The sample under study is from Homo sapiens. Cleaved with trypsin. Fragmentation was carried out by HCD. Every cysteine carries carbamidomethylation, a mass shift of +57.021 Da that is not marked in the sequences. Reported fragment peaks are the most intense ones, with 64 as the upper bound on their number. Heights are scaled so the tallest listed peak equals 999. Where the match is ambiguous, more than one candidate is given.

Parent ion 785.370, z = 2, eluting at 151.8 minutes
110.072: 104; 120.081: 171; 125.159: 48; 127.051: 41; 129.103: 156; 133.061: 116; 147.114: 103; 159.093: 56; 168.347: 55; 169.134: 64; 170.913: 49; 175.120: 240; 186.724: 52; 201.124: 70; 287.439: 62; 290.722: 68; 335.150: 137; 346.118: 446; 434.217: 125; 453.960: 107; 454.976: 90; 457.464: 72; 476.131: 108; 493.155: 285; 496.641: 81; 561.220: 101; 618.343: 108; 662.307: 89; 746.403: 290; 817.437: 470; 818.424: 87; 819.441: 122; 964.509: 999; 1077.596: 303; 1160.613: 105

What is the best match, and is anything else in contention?
CGQM(ox)IFAQALVCR
P(correct): 99%
Other possibilities: none in contention

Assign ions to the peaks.
- 120.081: imm. F
- 175.120: y1+
- 335.150: y2+
- 346.118: b3+
- 434.217: y3+
- 476.131: b4-NH3+
- 493.155: b4+
- 618.343: y5+
- 746.403: y6+
- 817.437: y7+
- 964.509: y8+
- 1077.596: y9+

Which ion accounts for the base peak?
Ion y8+ is the peak at m/z 964.509: the last 8 residues (FAQALVCR), charge 1+.